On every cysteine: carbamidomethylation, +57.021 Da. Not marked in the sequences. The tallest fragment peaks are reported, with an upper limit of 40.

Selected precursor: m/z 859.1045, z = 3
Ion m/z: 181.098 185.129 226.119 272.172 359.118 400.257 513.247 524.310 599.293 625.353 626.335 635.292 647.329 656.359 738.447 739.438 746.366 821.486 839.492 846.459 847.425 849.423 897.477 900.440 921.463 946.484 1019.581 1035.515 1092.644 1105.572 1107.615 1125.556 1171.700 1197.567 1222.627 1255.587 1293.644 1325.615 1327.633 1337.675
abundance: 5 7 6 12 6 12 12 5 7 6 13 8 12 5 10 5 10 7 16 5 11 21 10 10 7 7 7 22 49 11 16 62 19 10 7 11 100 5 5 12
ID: ALYSEADVYLLDDPLSAVDAHVAK
Confidence in the match: 90%
Modifications: none; Monoisotopic mass: 2574.2853 Da; Bonds covered: 7 of 23; Protein: ATP-binding cassette sub-family C member 3 isoform X1 (abcc3, A0A8M3AXY3); Location: 777-800; Observed mass: 2574.292 Da
Fragment annotation: 897.48 = y9; 1107.62 = y11 +PL; 1222.63 = y12 +D; 1337.68 = y13 +D; 185.13 = b2 +AL; 635.29 = b6; 1125.56 = b10; 1105.57 = y21-H2O++

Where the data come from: Species: Danio rerio. Sample conditions: material: regenerating mandible tissue. Peptides were generated by digestion with trypsin. Data were collected on Q Exactive HF. Charge deconvolution was applied to those fragments whose charge was readable.